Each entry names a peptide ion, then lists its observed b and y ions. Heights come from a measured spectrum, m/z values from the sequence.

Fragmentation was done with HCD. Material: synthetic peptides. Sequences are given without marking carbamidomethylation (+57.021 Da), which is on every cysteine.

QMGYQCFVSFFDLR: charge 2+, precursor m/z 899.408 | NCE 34
288.203 , 999 y2
784.399 , 497 y6
1190.566 , 462 y9
175.119 , 395 y1
883.467 , 306 y7
1538.710 , 257 y12
1030.536 , 256 y8
1318.625 , 221 y10
260.106 , 122 b2
697.367 , 96 y5
317.128 , 94 b3
550.298 , 74 y4
1481.688 , 63 y11
480.191 , 61 b4
403.230 , 58 y3

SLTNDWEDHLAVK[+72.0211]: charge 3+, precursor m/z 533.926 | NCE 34
201.123 , 999 b2
883.452 , 976 y7
1069.531 , 592 y8
1184.558 , 550 y9
700.328 , 439 y11^2
592.783 , 352 y9^2
535.269 , 341 y8^2
649.804 , 269 y10^2
110.071 , 268 y1^2
302.171 , 166 b3
641.789 , 86 b11^2
1298.601 , 81 y10
691.323 , 75 b12^2
442.230 , 50 y7^2

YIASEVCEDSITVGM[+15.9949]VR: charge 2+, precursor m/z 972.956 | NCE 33
277.155 , 999 b2
175.119 , 781 y1
478.244 , 716 y4
878.476 , 506 y8
678.360 , 502 y6
993.503 , 370 y9
348.192 , 367 b3
1122.546 , 324 y10
577.313 , 232 y5
274.187 , 152 y2
564.266 , 145 b5
791.444 , 100 y7
435.224 , 61 b4
421.223 , 57 y3

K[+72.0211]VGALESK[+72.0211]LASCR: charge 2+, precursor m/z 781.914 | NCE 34
357.213 , 999 b3
175.119 , 981 y1
300.192 , 919 b2
1263.636 , 753 y11
428.250 , 678 b4
541.334 , 104 b5

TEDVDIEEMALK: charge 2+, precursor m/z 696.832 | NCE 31
147.113 , 999 y1
231.098 , 809 b2
346.124 , 782 b3
948.471 , 536 y8
1162.566 , 515 y10
720.360 , 401 y6
591.317 , 277 y5
833.444 , 248 y7
1047.539 , 166 y9
260.197 , 153 y2
462.274 , 115 y4
331.234 , 102 y3
445.193 , 80 b4
524.273 , 22 y9^2
673.304 , 18 b6
1291.609 , 10 y11
1133.467 , 7 b10

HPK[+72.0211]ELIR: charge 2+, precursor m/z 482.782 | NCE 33
827.499 , 999 y6
414.253 , 627 y6^2
730.446 , 269 y5
175.119 , 240 y1
530.330 , 169 y4
235.119 , 162 b2
401.287 , 57 y3
677.362 , 33 b5
288.203 , 21 y2
790.446 , 18 b6
564.278 , 18 b4
365.727 , 8 y5^2

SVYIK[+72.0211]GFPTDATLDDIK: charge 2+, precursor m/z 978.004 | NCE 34
350.171 , 999 b3
1088.547 , 810 y10
187.108 , 422 b2
1292.637 , 409 y12
775.420 , 250 y7
147.113 , 214 y1
260.197 , 211 y2
490.251 , 189 y4
704.383 , 152 y6
603.335 , 146 y5
463.255 , 135 b4
1235.615 , 119 y11
1492.753 , 104 y13
890.447 , 104 y8
991.494 , 85 y9
375.224 , 83 y3
720.393 , 24 b6

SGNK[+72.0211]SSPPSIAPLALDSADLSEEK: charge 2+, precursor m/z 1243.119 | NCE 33
1387.695 , 999 y13
459.220 , 575 b4
1458.732 , 521 y14
1106.521 , 428 y10
926.981 , 401 y18^2
1852.954 , 359 y18
878.410 , 324 y8
492.230 , 291 y4
605.314 , 255 y5
993.437 , 251 y9
720.341 , 251 y6
791.378 , 211 y7
259.104 , 162 b3
147.113 , 156 y1
1177.558 , 155 y11
1658.848 , 154 y16
276.155 , 143 y2
546.252 , 128 b5
1755.901 , 118 y17

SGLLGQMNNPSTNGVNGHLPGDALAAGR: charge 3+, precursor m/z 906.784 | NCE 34
827.437 , 999 y9
258.145 , 371 b3
902.458 , 264 y19^2
558.336 , 234 y6
175.119 , 218 y1
940.521 , 200 y10
1248.644 , 153 y13
1116.527 , 122 b23^2
1174.562 , 114 y24^2
1134.601 , 107 y12
337.185 , 104 y7^2
687.349 , 78 b7
1077.580 , 74 y11
994.984 , 73 b20^2
1404.734 , 69 y15
1016.501 , 58 y21^2
371.229 , 52 b4
374.215 , 51 y4
1082.022 , 50 y22^2
810.416 , 48 y17^2
759.892 , 47 y16^2
303.178 , 45 y3
1200.568 , 40 b12
1012.488 , 38 b10
556.309 , 38 b6
730.384 , 37 y8
1518.777 , 37 y16
232.140 , 36 y2
1619.825 , 32 y17
487.299 , 31 y5
1803.910 , 31 y19
539.294 , 30 y11^2
959.480 , 30 y20^2
428.250 , 29 b5
674.360 , 21 y14^2
624.826 , 21 y13^2

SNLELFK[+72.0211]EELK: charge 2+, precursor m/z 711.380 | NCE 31
202.082 , 999 b2
865.467 , 493 y6
978.551 , 391 y7
1107.593 , 273 y8
315.166 , 262 b3
718.398 , 234 y5
147.113 , 178 y1
518.282 , 141 y4
444.209 , 121 b4
1220.677 , 100 y9
260.197 , 59 y2
389.239 , 49 y3
554.300 , 21 y8^2
557.293 , 17 b5
433.237 , 17 y6^2
489.779 , 11 y7^2
904.477 , 9 b7
1275.647 , 6 b10
610.842 , 6 y9^2
1334.720 , 5 y10
704.361 , 1 b6

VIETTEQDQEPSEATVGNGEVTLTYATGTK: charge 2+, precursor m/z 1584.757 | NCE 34
1411.706 , 999 y14
477.267 , 839 y5
741.378 , 677 y7
406.230 , 554 y4
640.330 , 389 y6
213.160 , 361 b2

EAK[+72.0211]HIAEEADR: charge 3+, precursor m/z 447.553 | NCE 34
175.119 , 999 y1
361.183 , 679 y3
490.226 , 647 y4
619.268 , 589 y5
690.305 , 510 y6
290.146 , 203 y2
803.389 , 195 y7
201.087 , 105 b2
470.728 , 103 y8^2
538.262 , 81 b4
401.203 , 51 b3
940.448 , 45 y8
181.095 , 39 y3^2
651.346 , 36 b5

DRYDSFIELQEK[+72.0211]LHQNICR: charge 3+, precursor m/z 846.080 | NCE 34
1026.453 , 999 b8
175.119 , 677 y1
784.326 , 599 b6
897.410 , 395 b7
1396.638 , 371 b11
550.226 , 349 b4
1139.537 , 267 b9
637.258 , 210 b5
1267.595 , 147 b10
1596.754 , 118 b12
1709.838 , 109 b13
272.135 , 68 b2
987.981 , 61 b15^2
435.199 , 55 b3
513.730 , 48 b8^2
570.272 , 48 b9^2
1045.003 , 34 b16^2

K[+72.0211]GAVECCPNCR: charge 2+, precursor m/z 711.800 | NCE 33
329.182 , 999 b3
258.145 , 312 b2
428.250 , 106 b4
175.119 , 59 y1
557.293 , 29 b5